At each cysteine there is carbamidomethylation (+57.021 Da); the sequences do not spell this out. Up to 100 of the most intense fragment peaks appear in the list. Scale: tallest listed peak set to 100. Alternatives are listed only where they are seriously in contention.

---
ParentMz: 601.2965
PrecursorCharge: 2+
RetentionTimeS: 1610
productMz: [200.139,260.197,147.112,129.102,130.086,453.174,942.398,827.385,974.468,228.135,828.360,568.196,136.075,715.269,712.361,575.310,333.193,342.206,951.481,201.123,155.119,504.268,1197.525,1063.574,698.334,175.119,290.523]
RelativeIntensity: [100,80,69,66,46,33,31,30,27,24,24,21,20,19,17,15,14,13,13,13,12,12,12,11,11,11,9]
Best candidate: NLFDHAEDIK, 99%
Mods: none
Molecular formula: C53H80N14O18
Calculated monoisotopic mass: 1200.5775 Da
Precursor mass error: +0.8 ppm
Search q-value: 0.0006
Residues whose order the peaks leave open: N1-L2, E7-D8
Matched peaks: {"y1-H2O": 129.102, "y1-NH3": 130.086, "y1": 147.112, "a2": 200.139, "b2": 228.135, "y2": 260.197, "int DHAE": 453.174, "y4": 504.268, "y5": 575.310, "b6": 698.334, "y6": 712.361, "y7": 827.385, "b8": 942.398, "y8": 974.468}

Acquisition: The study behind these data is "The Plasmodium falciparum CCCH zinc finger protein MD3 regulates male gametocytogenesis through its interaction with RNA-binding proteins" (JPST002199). The sample: organism: Plasmodium falciparum. Peptides were produced with trypsin as the protease. Fragmentation = HCD.